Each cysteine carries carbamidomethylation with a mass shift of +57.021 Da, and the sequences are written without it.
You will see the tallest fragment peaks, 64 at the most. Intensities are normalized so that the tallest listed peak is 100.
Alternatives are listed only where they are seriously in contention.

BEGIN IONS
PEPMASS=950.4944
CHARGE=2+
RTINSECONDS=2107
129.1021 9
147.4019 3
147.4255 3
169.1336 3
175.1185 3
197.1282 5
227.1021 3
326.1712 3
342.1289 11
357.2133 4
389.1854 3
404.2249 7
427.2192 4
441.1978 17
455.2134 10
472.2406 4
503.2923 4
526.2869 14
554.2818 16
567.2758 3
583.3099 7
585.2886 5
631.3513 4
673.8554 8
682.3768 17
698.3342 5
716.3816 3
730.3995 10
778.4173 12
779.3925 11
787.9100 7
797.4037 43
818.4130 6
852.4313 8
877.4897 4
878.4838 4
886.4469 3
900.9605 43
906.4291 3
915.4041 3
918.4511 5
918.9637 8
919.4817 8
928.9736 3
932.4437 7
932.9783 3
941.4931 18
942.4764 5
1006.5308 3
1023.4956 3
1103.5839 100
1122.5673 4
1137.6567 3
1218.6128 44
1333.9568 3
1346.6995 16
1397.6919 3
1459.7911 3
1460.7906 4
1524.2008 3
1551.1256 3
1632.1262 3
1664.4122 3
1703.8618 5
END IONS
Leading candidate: VPEDLKDPEVFQVQTR
Confidence in the match: 99%
Not ruled out: n/a
Elemental formula: C84H134N22O28
Cleavages seen: 14 of 15
Observed mass: 1898.974 Da
Order not fixed by the main ion series: Q14-T15
Fragment assignments: {"y9": 1103.5839, "y10": 1218.6128, "b7": 797.4037, "y15 2+": 900.9605, "p-H2O 2+": 941.4931, "b6": 682.3768, "b4": 441.1978, "y11": 1346.6995, "b5": 554.2818, "a5": 526.2869, "y6": 778.4173, "b7-H2O": 779.3925, "internal-PED": 342.1289, "y12 2+": 730.3995, "internal-PEDL": 455.2134, "y14 2+": 852.4313, "y11 2+": 673.8554, "internal-PEDLK": 583.3099, "y3": 404.2249, "y13 2+": 787.9100, "b2": 197.1282, "y14": 1703.8618, "internal-PEDLKD": 698.3342, "b10": 1122.5673, "y4": 503.2923, "y5": 631.3513, "y12 iso1": 1460.7906, "internal-DLKD": 472.2406, "y7": 877.4897, "internal-DLK": 357.2133, "y12": 1459.7911, "b12": 1397.6919, "y1": 175.1185, "b9": 1023.4956, "y8": 1006.5308, "internal-PE": 227.1021, "b3": 326.1712, "a2": 169.1336}

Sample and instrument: Spectra were acquired by HCD fragmentation. No biological sample was used; the peptides were synthesised.